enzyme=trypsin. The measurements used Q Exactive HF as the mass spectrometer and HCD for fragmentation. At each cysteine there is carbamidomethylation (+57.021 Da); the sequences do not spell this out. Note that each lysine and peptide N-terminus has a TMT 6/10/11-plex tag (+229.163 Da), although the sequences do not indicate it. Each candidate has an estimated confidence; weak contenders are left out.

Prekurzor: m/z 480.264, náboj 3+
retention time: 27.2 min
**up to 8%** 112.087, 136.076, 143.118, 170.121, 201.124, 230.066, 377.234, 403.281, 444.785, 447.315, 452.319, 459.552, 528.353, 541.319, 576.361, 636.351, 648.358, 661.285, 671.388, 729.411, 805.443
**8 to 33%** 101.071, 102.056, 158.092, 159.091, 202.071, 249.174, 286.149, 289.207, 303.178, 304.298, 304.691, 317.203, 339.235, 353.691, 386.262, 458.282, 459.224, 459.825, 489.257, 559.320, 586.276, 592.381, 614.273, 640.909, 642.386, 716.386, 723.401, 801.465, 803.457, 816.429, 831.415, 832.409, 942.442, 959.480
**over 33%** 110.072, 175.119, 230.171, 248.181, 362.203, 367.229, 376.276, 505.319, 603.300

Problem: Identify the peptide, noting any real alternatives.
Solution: HIQDLNWQR (prob. 99%)

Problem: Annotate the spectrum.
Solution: 101.071 = imm. Q | 110.072 = imm. H | 112.087 = imm. R-NH3 | 158.092 = y1-NH3 | 159.091 = imm. W | 175.119 = y1 | 230.171 = intact tag | 286.149 = y2-NH3 | 303.178 = y2 | 304.691 = b3++ | 339.235 = a1 | 353.691 = b4-NH3++ | 362.203 = b4++ | 367.229 = b1 | 452.319 = a2 | 489.257 = y3 | 586.276 = y4-NH3 | 603.300 = y4 | 716.386 = y5 | 723.401 = b4 | 831.415 = y6 | 942.442 = y7-NH3

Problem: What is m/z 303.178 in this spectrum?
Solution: At m/z 303.178 the ion is y2, which denotes the last 2 residues (QR), charge 1+.

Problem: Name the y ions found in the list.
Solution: y1, y2, y3, y4, y5 and y6.

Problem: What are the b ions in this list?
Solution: b1, b3 and b4.